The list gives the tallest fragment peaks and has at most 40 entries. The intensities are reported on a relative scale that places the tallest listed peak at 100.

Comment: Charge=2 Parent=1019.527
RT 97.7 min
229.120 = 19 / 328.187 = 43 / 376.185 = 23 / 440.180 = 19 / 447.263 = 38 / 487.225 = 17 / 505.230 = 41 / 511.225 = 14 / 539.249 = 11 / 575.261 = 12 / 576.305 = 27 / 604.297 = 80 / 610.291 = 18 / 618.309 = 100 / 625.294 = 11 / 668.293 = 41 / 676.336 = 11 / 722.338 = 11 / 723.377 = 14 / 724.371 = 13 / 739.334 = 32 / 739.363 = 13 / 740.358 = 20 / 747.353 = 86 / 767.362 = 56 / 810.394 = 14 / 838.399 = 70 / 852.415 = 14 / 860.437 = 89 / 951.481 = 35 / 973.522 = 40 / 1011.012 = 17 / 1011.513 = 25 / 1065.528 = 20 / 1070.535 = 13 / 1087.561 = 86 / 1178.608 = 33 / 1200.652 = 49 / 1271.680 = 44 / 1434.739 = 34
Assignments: y(6) = 618.309, y(7) +E = 747.353, y(8) +L = 860.437, y(9) +L = 973.522, y(10) +N = 1087.561, y(11) +L = 1200.652, y(12) +A = 1271.680, y(13) +Y = 1434.739, b(2) +VE = 229.120, b(3) +V = 328.187, b(5) +FE = 604.297, b(6) +Y = 767.362, b(7) +A = 838.399, b(8) +L = 951.481, b(9) +N = 1065.528, b(10) +L = 1178.608, y(10)-NH3 = 1070.535, a(5) = 576.305, a(6) = 739.363, parent-NH3(2+) = 1011.012, int(EVF) = 376.185, int(FEY) = 440.180, int(EVFE) = 505.230, int(VFEY) = 539.249, parent-NH3(2+) isotope = 1011.513
First choice: VEVFEYALNLLEGDDLAK
Confidence: 99%
Runners-up: none close
Modifications: none
Formula: C93H144N20O31
Monoisotopic mass: 2037.0306 Da
Bond coverage: 10 of 17
Precursor neutral mass: 2037.039 Da

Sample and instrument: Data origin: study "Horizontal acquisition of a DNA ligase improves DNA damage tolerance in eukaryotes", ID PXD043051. Sample from Adineta vaga. The proteins were cleaved with trypsin. Which instrument? timsTOF Pro.